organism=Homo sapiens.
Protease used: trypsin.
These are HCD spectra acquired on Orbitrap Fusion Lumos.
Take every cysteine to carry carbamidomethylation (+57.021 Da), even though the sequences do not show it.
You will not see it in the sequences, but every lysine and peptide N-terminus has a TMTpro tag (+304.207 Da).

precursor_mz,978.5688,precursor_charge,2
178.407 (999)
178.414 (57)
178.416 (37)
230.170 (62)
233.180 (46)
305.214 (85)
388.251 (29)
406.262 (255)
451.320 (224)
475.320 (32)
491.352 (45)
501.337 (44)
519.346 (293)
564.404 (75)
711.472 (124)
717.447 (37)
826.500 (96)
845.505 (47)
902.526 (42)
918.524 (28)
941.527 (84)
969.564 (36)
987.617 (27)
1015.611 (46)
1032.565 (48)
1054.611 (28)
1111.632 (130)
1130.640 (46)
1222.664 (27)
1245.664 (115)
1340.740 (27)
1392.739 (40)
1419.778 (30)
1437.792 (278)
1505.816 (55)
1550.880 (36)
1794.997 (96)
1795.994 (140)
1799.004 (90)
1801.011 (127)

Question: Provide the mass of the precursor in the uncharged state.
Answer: The calculation (m/z − 1.00728) × 2 returns 1955.123 Da.

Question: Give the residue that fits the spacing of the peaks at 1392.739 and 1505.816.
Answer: They sit 113.077 apart, and that matches leucine or isoleucine (L/I) (residue mass 113.084).

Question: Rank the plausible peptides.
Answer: TLPTQGIDDFLK
Estimated probability: 99%

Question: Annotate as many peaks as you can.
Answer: [(305.214, "cleaved tag"), (406.262, "b1+"), (451.320, "y1+"), (491.352, "a2+"), (501.337, "b2-H2O+"), (519.346, "b2+"), (564.404, "y2+"), (711.472, "y3+"), (717.447, "b4+"), (826.500, "y4+"), (845.505, "b5+"), (902.526, "b6+"), (941.527, "y5+"), (969.564, "parent-H2O++"), (987.617, "a7+"), (1015.611, "b7+"), (1054.611, "y6+"), (1111.632, "y7+"), (1130.640, "b8+"), (1222.664, "y8-NH3+"), (1245.664, "b9+"), (1340.740, "y9+"), (1392.739, "b10+"), (1419.778, "y10-H2O+"), (1437.792, "y10+"), (1505.816, "b11+"), (1550.880, "y11+")]